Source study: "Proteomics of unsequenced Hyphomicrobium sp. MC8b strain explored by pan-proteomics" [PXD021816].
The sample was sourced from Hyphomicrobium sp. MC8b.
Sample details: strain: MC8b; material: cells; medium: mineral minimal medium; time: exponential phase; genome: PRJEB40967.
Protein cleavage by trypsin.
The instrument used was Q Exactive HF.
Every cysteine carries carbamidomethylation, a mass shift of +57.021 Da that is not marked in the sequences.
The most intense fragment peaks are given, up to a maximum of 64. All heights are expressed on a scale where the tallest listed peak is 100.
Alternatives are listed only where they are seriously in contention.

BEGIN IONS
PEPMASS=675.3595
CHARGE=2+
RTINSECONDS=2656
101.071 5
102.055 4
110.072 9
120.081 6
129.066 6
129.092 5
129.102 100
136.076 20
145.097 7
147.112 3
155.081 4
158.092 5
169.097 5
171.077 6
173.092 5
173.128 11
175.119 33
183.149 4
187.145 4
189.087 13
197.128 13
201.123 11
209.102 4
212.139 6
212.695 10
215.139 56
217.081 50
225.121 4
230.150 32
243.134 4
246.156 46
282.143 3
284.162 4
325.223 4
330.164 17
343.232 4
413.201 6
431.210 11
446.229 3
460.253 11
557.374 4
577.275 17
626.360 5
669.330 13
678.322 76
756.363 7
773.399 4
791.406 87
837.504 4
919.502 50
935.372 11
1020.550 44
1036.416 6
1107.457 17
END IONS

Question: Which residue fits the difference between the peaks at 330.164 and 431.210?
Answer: Taking the difference yields 101.046, in agreement with threonine (T), residue mass 101.048.

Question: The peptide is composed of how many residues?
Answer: Length: 12 residues.

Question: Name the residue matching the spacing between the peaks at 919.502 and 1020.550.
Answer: The observed gap, 101.048, agrees with the residue mass of threonine (T), 101.048.

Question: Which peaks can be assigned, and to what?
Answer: 175.119 (y1) | 246.156 (y2) | 446.229 (y4) | 577.275 (y5) | 678.322 (y6) | 791.406 (y7) | 919.502 (y8) | 460.253 (y8^2) | 1020.550 (y9) | 217.081 (b2) | 330.164 (b3) | 431.210 (b4) | 158.092 (y1-NH3) | 773.399 (y7-H2O) | 413.201 (b4-H2O) | 189.087 (a2) | 187.145 (int. LT-CO) | 197.128 (int. LT-H2O) | 212.139 (int. TK-H2O) | 215.139 (int. LT) | 230.150 (int. TK) | 325.223 (int. LTK-H2O) | 343.232 (int. LTK) | 102.055 (imm E)

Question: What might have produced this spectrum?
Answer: TDLTKLTMAEAR (confidence 99%)